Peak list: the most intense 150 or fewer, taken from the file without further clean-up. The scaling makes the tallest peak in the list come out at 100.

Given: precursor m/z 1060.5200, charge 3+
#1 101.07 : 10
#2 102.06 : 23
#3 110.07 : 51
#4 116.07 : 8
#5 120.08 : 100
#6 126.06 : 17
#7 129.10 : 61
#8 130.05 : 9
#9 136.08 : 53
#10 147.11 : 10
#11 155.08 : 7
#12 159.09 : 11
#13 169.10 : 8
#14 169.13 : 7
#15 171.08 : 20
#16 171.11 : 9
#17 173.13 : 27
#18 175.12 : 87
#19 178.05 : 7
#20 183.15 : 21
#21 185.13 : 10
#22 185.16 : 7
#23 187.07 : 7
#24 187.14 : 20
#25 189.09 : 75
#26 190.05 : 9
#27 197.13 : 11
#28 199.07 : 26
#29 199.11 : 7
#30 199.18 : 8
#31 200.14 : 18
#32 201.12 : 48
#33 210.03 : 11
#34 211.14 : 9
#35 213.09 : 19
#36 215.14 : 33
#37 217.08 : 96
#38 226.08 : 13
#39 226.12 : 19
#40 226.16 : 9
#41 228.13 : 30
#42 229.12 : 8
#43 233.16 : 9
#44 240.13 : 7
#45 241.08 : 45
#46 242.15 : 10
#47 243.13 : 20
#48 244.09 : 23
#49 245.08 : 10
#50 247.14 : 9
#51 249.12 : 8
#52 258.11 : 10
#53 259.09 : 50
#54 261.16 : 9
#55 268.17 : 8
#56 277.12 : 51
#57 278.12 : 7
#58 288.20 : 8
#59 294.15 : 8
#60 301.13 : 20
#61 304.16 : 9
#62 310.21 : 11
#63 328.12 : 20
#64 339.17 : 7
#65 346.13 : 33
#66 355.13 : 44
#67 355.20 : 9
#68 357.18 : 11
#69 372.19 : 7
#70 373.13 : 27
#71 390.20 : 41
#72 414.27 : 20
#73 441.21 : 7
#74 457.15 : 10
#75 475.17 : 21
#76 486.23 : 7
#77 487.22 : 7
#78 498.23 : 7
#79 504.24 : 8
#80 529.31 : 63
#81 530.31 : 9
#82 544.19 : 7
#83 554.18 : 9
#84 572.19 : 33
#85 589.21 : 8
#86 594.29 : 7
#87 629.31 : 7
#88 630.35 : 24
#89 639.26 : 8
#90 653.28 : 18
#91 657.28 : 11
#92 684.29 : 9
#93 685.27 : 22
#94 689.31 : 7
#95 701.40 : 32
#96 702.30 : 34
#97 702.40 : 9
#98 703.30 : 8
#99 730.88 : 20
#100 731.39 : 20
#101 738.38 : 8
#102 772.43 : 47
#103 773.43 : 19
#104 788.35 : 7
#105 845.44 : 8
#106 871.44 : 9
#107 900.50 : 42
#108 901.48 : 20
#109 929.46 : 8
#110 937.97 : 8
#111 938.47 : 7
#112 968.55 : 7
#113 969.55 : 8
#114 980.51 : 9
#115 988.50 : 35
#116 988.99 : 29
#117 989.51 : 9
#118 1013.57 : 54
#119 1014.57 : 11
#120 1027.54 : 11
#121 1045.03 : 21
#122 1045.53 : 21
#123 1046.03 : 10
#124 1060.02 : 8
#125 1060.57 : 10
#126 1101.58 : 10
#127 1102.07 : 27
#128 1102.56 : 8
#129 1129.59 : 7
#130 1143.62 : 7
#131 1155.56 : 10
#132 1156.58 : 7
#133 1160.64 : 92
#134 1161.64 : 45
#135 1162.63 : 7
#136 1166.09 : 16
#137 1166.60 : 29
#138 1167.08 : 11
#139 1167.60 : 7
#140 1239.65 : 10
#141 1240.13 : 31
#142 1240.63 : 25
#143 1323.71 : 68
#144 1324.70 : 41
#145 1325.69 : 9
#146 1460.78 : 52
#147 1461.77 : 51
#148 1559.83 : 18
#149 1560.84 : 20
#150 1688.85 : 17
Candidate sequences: {"SEEENLFEIITADEVHYFLQAATPKER": "99%"}
Modified residues: none
Mass error: -2.4 ppm
Matched intensity: 74%
Protein match: Pleckstrin (PLEK, P08567)
Marked peaks: 175.12 y1 +R, 304.16 y2 +E, 529.31 y4 +PK, 630.35 y5 +T, 701.40 y6 +A, 772.43 y7 +A, 900.50 y8 +Q, 1013.57 y9 +L, 1160.64 y10 +F, 1323.71 y11 +Y, 1460.78 y12 +H, 730.88 y12++, 1559.83 y13 +V, 1688.85 y14 +E, 937.97 y16++ +AD, 988.50 y17++ +T, 1045.03 y18++ +I, 1101.58 y19++ +I, 1166.09 y20++ +E, 1239.65 y21++ +F, 217.08 b2 +SE, 346.13 b3 +E, 475.17 b4 +E, 589.21 b5 +N, 702.30 b6 +L, 1143.62 y10-NH3, 929.46 y16-NH3++, 199.07 b2-H2O, 328.12 b3-H2O, 457.15 b4-H2O, 572.19 b5-NH3, 684.29 b6-H2O, 685.27 b6-NH3, 189.09 a2, 171.11 internal TP-CO, 187.07 internal AD, 187.14 internal IT-CO, 197.13 internal IT-H2O, 199.11 internal TP, 200.14 internal NL-CO, 201.12 internal EV-CO, 215.14 internal IT, 226.08 internal EN-H2O, 226.16 internal PK, 228.13 internal NL, 229.12 internal EV, 233.16 internal LF-CO, 241.08 internal EE-H2O, 242.15 internal LQ, 243.13 internal EI, 244.09 internal EN, 245.08 internal DE, 249.12 internal FE-CO, 259.09 internal EE, 261.16 internal LF, 277.12 internal FE, 301.13 internal HY, 339.17 internal ENL-H2O, 355.13 internal EEN-H2O, 355.20 internal PKE, 357.18 internal ENL, 372.19 internal QAAT, 373.13 internal EEN, 390.20 internal LFE, 504.24 internal ENLF, 101.07 immonium Q, 102.06 immonium E, 110.07 immonium H, 120.08 immonium F, 136.08 immonium Y, 278.12 internal FE iso1, 530.31 y4 iso1, 703.30 b6 iso1, 731.39 y12++ iso1, 773.43 y7 iso1, 938.47 y16++ iso1, 988.99 y17++ iso1, 1014.57 y9 iso1, 1045.53 y18++ iso1, 1046.03 y18++ iso2, 1102.07 y19++ iso1, 1161.64 y10 iso1, 1166.60 y20++ iso1, 1324.70 y11 iso1, 1560.84 y13 iso1

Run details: The material is from Homo sapiens. Conditions of this sample: material: peripheral blood mononuclear cells; treatment: inflammatory stimulation plus dexamethasone; extract: cytoplasmic proteins. The protein sample was treated with trypsin for digestion. Precursor fragmentation: HCD.